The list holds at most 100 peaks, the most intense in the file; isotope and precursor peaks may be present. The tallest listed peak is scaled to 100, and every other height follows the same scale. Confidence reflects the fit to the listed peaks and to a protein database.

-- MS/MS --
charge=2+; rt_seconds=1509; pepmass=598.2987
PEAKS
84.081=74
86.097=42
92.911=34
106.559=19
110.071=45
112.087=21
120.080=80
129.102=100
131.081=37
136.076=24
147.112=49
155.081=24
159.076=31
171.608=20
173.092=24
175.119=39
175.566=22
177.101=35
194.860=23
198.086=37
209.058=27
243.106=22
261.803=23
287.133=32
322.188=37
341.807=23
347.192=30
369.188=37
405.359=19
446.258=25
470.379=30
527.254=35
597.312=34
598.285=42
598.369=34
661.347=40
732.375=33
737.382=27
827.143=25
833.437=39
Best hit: ASGFTASQVAEK
Match confidence: 99%
Modified residues: none; Molecular formula: C51H82N14O19; Error: -4.4 ppm; Explained intensity: 44%; Protein: Uncharacterized protein (NITMOv2_3415, A0A0K2GGR2); Order not shown by the fragments: A1-S2, G3-F4, S7-Q8, A10-E11
Peaks accounted for:
84.081	imm K-NH3
120.080	imm F
129.102	y1-H2O+
131.081	a2+
147.112	y1+
159.076	b2+
198.086	b3-H2O+
287.133	int(ASQ)
347.192	y3+
446.258	y4+
661.347	y6+
732.375	y7+
833.437	y8+

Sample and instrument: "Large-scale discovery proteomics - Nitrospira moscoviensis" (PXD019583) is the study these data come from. Taxonomy: Nitrospira moscoviensis. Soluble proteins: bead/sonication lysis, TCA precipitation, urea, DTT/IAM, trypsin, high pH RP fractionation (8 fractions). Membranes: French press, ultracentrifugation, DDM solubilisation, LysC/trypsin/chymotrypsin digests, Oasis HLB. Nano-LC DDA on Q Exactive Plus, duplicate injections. The sample: run type: fraction series; strain: M-1; genome: NZ_CP011801.1; material: cells; medium: NOB mineral salts medium with nitrite; setting: membrane bioreactor, steady state; extract: soluble protein fraction, high pH reversed-phase fractionated; fraction: high pH fraction 3. Proteolysis: trypsin.